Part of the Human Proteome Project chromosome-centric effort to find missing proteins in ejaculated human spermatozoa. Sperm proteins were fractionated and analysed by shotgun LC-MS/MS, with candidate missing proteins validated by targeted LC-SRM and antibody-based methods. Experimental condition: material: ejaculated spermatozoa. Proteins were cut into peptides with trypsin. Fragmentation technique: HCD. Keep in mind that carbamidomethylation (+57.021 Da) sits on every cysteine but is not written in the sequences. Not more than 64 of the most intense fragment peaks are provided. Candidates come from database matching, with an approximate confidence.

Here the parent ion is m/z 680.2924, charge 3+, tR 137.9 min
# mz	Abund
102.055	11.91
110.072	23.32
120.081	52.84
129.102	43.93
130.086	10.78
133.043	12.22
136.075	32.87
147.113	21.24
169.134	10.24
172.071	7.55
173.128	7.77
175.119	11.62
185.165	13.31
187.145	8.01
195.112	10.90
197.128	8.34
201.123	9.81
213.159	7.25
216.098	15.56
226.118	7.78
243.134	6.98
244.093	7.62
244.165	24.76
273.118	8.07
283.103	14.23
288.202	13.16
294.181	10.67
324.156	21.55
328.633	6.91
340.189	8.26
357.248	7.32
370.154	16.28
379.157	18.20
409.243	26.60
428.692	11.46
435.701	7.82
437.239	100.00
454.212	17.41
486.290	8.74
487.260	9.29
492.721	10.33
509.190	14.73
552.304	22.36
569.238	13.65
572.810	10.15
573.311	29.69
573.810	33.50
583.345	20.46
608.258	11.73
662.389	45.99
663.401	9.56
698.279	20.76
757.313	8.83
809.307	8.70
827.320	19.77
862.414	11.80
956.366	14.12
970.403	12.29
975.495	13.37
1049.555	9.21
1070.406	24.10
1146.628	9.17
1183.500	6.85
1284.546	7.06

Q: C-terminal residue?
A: K (lysine).

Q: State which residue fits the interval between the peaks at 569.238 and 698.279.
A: Gap of 129.041 observed, consistent with residue mass 129.043 for glutamate (E).

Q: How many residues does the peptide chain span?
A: Number of residues: 16.

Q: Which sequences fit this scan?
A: VPCNHFTLNEEEDCFK [99%]

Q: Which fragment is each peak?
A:
y1: 147.11
y2: 294.18
y3: 454.21
y4: 569.24
y5: 698.28
y6: 827.32
y7: 956.37
y8: 1070.41
y9: 1183.50
y10: 1284.55
y15++: 970.40
b2: 197.13
b5: 608.26
b7++: 428.69
y1-H2O: 129.10
y1-NH3: 130.09
y6-H2O: 809.31
a2: 169.13
internal PCNH: 509.19
internal PCNHFT: 757.31
imm E: 102.06
imm H: 110.07
imm F: 120.08
imm C(cam): 133.04